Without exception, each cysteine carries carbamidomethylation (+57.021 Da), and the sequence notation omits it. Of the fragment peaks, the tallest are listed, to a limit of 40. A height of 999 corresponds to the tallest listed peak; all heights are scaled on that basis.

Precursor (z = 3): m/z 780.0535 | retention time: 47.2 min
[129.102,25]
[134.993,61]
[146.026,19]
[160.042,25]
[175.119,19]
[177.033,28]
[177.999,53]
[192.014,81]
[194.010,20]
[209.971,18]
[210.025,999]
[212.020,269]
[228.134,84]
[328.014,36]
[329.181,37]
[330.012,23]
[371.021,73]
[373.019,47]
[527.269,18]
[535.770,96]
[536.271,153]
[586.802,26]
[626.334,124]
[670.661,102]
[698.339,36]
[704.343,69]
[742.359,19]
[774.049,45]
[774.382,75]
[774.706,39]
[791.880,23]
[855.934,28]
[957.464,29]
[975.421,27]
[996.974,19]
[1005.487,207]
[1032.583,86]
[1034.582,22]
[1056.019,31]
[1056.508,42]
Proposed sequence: LNTPSDKSEDGRLIYTGNMAR (confidence 90%)
Chemical formula: C97H160N30O35S | Precursor mass error: +0.2 ppm | Bonds covered: 7 of 20 | Protein: Transmembrane protein 70, mitochondrial (TMEM70, Q9BUB7) | Precursor neutral mass: 2337.139 Da
Fragment ions:
[129.102,25] "unknown"
[134.993,61] "unknown"
[146.026,19] "unknown"
[160.042,25] "unknown"
[175.119,19] "y1+"
[177.033,28] "unknown"
[177.999,53] "unknown"
[192.014,81] "unknown"
[194.010,20] "unknown"
[209.971,18] "unknown"
[210.025,999] "unknown"
[212.020,269] "unknown"
[228.134,84] "b2+"
[328.014,36] "unknown"
[329.181,37] "b3+"
[330.012,23] "unknown"
[371.021,73] "unknown"
[373.019,47] "unknown"
[527.269,18] "unknown"
[535.770,96] "unknown"
[536.271,153] "unknown"
[586.802,26] "unknown"
[626.334,124] "y11++"
[670.661,102] "y18+++"
[698.339,36] "b13-H2O++"
[704.343,69] "y19+++"
[742.359,19] "y20+++"
[774.049,45] "precursor-H2O+++"
[774.382,75] "precursor-NH3+++"
[774.706,39] "unknown"
[791.880,23] "y14++"
[855.934,28] "y15++"
[957.464,29] "unknown"
[975.421,27] "unknown"
[996.974,19] "y18-NH3++"
[1005.487,207] "y18++"
[1032.583,86] "unknown"
[1034.582,22] "unknown"
[1056.019,31] "y19++"
[1056.508,42] "unknown"

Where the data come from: The sample was taken from Homo sapiens. Sample conditions: strain: HEK293; material: cells; method: affinity purification LC-MS/MS, Q Exactive. Fragmentation was done with HCD.